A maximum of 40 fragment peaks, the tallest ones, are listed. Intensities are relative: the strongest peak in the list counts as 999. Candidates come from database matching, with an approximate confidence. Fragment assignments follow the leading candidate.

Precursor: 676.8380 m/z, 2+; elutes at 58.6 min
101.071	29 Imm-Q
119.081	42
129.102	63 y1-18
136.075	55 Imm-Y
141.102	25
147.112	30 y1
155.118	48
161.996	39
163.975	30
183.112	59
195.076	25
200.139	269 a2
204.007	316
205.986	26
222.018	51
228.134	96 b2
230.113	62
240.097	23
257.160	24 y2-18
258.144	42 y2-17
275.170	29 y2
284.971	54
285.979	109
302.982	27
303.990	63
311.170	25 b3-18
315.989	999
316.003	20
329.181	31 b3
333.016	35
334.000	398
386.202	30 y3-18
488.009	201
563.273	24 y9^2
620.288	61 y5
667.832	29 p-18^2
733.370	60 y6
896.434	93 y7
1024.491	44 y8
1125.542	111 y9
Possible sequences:
  NLTQYLSEEQK, 0.99
Formula: C58H93N15O22
Matched intensity: 30%
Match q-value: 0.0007
Source protein: Major antigen (Bma-lfi-1.2, A0A4E9EQ38)
Residues: 344-354

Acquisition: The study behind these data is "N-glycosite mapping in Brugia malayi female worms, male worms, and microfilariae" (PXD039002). The sample derives from Brugia malayi. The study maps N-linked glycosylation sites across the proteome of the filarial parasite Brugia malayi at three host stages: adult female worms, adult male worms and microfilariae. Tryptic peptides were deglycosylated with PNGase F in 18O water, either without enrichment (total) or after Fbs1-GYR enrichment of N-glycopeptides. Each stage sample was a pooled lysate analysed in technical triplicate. The sample: material: whole worms; time: adult female; treatment: PNGase F deglycosylation in 18O water; extract: total tryptic peptides (no enrichment). Enzyme used for proteolysis: trypsin. Instrument used: Q Exactive. Fragmentation used: HCD.